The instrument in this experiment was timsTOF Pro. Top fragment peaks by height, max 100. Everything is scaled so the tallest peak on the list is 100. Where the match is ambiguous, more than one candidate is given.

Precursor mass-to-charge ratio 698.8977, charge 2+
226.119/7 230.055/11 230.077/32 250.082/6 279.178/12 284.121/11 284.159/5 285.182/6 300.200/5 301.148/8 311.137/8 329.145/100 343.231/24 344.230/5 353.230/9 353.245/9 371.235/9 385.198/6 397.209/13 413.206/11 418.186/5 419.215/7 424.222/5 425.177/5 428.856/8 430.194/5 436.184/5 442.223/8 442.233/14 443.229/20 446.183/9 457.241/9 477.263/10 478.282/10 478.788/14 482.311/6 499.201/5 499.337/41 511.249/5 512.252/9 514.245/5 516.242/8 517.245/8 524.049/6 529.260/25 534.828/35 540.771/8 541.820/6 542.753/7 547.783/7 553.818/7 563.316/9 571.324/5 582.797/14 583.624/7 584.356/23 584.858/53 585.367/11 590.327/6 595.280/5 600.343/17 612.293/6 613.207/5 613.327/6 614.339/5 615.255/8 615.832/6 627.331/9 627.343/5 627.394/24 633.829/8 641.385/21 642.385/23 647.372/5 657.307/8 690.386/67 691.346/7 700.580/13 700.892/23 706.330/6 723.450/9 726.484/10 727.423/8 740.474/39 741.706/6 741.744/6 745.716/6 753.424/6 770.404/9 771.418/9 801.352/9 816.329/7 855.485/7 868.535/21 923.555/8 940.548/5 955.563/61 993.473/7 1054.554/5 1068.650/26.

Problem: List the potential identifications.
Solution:
- DNVISQIQRPVK, 0.99

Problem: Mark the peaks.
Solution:
* 230.077 = b2
* 301.148 = a3
* 311.137 = b3-H2O
* 329.145 = b3
* 343.231 = y3
* 353.230 = internal-RPV
* 424.222 = b4-H2O
* 442.233 = b4
* 457.241 = internal-SQIQ
* 478.282 = y8++
* 482.311 = y4-NH3
* 499.337 = y4
* 511.249 = b5-H2O
* 529.260 = b5
* 534.828 = y9++
* 584.356 = y10++
* 627.394 = y5
* 641.385 = y11++
* 657.307 = b6
* 690.386 = precursor-NH3++
* 723.450 = y6-NH3
* 740.474 = y6
* 770.404 = b7
* 868.535 = y7
* 955.563 = y8
* 1054.554 = b9
* 1068.650 = y9

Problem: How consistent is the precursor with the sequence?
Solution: Calculation gives m/z 698.8990, hence an error of -1.8 ppm.

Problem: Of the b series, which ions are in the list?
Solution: b2, b3, b4, b5, b6, b7 and b9.

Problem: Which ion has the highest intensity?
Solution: The annotation at m/z 329.145 is b3, which stands for the first 3 residues (DNV), charge 1+.

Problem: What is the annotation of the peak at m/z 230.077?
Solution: m/z 230.077, ion b2, the first 2 residues (DN), charge 1+.